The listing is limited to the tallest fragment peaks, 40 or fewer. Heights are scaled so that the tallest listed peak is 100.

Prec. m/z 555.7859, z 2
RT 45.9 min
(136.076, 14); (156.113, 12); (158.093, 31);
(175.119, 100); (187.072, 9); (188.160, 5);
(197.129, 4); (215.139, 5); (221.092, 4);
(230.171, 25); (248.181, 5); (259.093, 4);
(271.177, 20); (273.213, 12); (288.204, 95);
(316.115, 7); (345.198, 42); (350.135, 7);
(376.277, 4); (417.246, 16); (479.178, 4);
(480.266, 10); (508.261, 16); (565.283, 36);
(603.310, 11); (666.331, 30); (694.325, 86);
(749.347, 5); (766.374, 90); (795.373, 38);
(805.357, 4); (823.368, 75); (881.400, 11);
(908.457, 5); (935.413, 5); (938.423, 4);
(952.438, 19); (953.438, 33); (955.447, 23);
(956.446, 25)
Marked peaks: 175.119 [y1 +R], 288.204 [y2 +L], 417.246 [y3 +E], 603.310 [y5 +GE], 766.374 [y6 +Y], 345.198 [b1 +(+229.16)-D], 508.261 [b2 +Y], 565.283 [b3 +G], 694.325 [b4 +E], 823.368 [b5 +E], 158.093 [y1-NH3], 271.177 [y2-NH3], 749.347 [y6-NH3], 805.357 [b5-H2O], 480.266 [a2], 666.331 [a4], 795.373 [a5], 187.072 [int. GE], 221.092 [int. YG], 259.093 [int. EE], 316.115 [int. GEE], 350.135 [int. YGE], 479.178 [int. YGEE], 136.076 [immonium Y], 230.171 [tag ion]
Candidate: (+229.16)-DYGEELR (0.99)
PTMs: a TMT 6/10/11-plex tag on the N-terminus
Formula: C45[13C]4H76N11[15N]O17
Calculated monoisotopic mass: 1109.5556 Da
Bonds covered: 6 of 6
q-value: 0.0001
Taxon: Mus musculus
Neutral mass: 1109.557 Da

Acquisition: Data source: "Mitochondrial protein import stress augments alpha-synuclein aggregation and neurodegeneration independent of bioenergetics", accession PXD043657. Sampled organism(s): Mus musculus. Experimental condition: material: spinal cord, Triton X-100 insoluble fraction; extract: 0.5% Triton X-100 insoluble fraction. The protease used was trypsin. Measured on Orbitrap Fusion Lumos.